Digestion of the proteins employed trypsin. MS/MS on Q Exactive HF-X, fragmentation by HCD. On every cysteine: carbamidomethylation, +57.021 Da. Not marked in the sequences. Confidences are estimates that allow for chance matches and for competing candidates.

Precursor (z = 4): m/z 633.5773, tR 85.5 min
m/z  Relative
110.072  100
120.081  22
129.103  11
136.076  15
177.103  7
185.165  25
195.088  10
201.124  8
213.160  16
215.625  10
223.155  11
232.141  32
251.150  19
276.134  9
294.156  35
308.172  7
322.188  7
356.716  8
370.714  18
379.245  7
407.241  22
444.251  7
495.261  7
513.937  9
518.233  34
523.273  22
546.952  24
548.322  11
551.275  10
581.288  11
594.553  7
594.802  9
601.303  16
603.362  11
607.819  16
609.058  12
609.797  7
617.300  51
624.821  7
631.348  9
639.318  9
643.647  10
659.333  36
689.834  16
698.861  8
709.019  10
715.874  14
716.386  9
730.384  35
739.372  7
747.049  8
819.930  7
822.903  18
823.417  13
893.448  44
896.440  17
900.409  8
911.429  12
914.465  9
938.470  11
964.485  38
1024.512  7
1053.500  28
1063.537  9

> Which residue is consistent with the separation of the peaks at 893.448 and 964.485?
Observed 71.037, residue mass 71.037, matched to alanine (A).

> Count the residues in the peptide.
Residues: 23.

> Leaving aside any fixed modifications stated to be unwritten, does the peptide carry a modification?
Modifications to report: none.

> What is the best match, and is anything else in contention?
{"VGHIPVHFTDVDLHAYIVGNDGR": "99%"}

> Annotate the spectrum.
232.14,y2
518.23,y5
617.30,y6
730.38,y7
893.45,y8
964.49,y9
551.28,y10(2+)
607.82,y11(2+)
822.90,y15(2+)
896.44,y16(2+)
643.65,y17(3+)
709.02,y19(3+)
594.55,y21(4+)
294.16,b3
407.24,b4
603.36,b6
370.71,b7(2+)
444.25,b8(2+)
659.33,b12(2+)
715.87,b13(2+)
523.27,b14(3+)
819.93,b15(2+)
546.95,b15(3+)
601.30,b16(3+)
129.10,a2
379.25,a4
185.17,int(IV-CO)
195.09,int(GH)
213.16,int(IV)
223.16,int(HI-CO)
251.15,int(HI)
308.17,int(GHI)
322.19,int(LHA)
110.07,imm(H)
120.08,imm(F)
136.08,imm(Y)
594.80,y21(4+)+i